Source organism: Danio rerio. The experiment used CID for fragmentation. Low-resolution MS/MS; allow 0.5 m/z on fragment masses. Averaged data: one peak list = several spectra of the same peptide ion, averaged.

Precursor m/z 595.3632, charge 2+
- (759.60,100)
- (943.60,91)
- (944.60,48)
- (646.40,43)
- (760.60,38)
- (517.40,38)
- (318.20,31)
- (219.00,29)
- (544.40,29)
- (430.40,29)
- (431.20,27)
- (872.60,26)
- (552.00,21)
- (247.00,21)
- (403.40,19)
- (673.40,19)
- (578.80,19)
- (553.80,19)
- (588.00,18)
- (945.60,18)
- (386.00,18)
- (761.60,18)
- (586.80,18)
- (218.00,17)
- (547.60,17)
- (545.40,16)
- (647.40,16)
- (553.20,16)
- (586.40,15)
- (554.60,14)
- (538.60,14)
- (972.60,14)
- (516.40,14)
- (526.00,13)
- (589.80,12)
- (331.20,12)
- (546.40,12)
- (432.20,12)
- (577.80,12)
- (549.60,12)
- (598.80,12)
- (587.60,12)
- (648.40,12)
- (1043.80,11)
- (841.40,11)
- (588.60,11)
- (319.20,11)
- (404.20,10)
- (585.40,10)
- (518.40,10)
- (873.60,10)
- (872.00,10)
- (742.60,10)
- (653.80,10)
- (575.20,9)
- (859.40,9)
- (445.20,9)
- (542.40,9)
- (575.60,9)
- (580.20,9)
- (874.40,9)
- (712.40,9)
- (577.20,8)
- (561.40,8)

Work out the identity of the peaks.
331.20: y3 | 430.40: y4 | 517.40: y5 | 646.40: y6 | 759.60: y7 | 872.60: y8 | 943.60: y9 | 318.20: b3 | 544.40: b5 | 673.40: b6 | 972.60: b9 | 586.40: prec-H2O^2 | 518.40: y5 M+1 | 647.40: y6 M+1 | 760.60: y7 M+1 | 873.60: y8 M+1 | 944.60: y9 M+1

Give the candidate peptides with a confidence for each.
  FVAILESVLAK: 99%

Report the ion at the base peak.
The m/z 759.60 peak is y7, meaning the last 7 residues (LESVLAK), charge 1+.

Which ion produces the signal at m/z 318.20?
m/z 318.20, ion b3, the first 3 residues (FVA), charge 1+.

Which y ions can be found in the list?
y3, y4, y5, y6, y7, y8 and y9.

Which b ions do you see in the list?
b3, b5, b6 and b9.